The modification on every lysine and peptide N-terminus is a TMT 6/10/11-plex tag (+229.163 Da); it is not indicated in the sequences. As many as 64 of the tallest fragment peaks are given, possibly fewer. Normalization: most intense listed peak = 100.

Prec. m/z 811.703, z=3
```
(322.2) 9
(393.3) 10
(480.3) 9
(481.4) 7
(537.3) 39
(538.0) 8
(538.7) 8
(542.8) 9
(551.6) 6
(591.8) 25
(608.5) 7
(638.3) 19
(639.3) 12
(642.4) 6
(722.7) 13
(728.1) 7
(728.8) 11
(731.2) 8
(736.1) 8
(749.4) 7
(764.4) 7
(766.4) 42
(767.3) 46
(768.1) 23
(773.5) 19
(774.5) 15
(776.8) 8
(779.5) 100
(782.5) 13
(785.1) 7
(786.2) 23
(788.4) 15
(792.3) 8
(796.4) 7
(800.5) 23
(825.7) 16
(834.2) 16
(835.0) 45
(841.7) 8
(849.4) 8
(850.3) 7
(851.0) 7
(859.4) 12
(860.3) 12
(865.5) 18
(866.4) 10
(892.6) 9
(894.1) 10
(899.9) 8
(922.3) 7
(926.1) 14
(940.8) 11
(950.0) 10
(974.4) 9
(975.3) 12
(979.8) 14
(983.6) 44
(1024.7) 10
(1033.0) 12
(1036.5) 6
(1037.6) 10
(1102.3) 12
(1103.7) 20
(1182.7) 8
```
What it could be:
1) LDNDTANES(+79.97)QGNVQTGSAFR (fairly high)
Calculated mass: 2432.0808 Da; Share of listed intensity explained: 35%; Backbone bonds with an ion: 10 of 19; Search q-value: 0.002; From protein: ATP-binding cassette sub-family B member 6 (Hmt-1, Q9VF20); Protein positions: 207-226
Explained peaks:
```
(322.2) 9 <y2>
(393.3) 10 <y3>
(480.3) 9 <y4>
(481.4) 7 <none>
(537.3) 39 <y5>
(538.0) 8 <none>
(538.7) 8 <none>
(542.8) 9 <none>
(551.6) 6 <none>
(591.8) 25 <none>
(608.5) 7 <none>
(638.3) 19 <y6>
(639.3) 12 <none>
(642.4) 6 <none>
(722.7) 13 <none>
(728.1) 7 <none>
(728.8) 11 <none>
(731.2) 8 <none>
(736.1) 8 <b12-98^2>
(749.4) 7 <y7-17>
(764.4) 7 <none>
(766.4) 42 <y7>
(767.3) 46 <none>
(768.1) 23 <none>
(773.5) 19 <none>
(774.5) 15 <none>
(776.8) 8 <none>
(779.5) 100 <prec-98^3>
(782.5) 13 <none>
(785.1) 7 <none>
(786.2) 23 <none>
(788.4) 15 <b5>
(792.3) 8 <none>
(796.4) 7 <none>
(800.5) 23 <none>
(825.7) 16 <none>
(834.2) 16 <b13^2>
(835.0) 45 <none>
(841.7) 8 <none>
(849.4) 8 <b14-98^2>
(850.3) 7 <none>
(851.0) 7 <none>
(859.4) 12 <b6>
(860.3) 12 <none>
(865.5) 18 <y8>
(866.4) 10 <y8 iso1>
(892.6) 9 <none>
(894.1) 10 <none>
(899.9) 8 <b15-98^2>
(922.3) 7 <none>
(926.1) 14 <none>
(940.8) 11 <none>
(950.0) 10 <none>
(974.4) 9 <none>
(975.3) 12 <none>
(979.8) 14 <none>
(983.6) 44 <none>
(1024.7) 10 <none>
(1033.0) 12 <none>
(1036.5) 6 <y10>
(1037.6) 10 <none>
(1102.3) 12 <none>
(1103.7) 20 <none>
(1182.7) 8 <none>
```

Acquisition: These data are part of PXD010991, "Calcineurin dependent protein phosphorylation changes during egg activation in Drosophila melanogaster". The sample analysed here came from Drosophila melanogaster. The study examines how the calcium-activated phosphatase calcineurin regulates protein phosphorylation and abundance during egg stimulation in Drosophila. Mature oocytes and activated unfertilized eggs from control females and from females with germline calcineurin perturbation (CanB2 knockdown or constitutively active CnA) were compared by TMT10plex-labelled global proteomics and TiO2-enriched phosphoproteomics. The sample: material: mature oocytes and activated unfertilized eggs (mixed in TMT set); extract: global proteome (high-pH reversed-phase fractions combined); mixed conditions: control and calcineurin-perturbed germline, oocyte and activated egg. Peptides were produced with trypsin as the protease. Run on Orbitrap Fusion. MS2 resolution: low (0.5 m/z tolerance).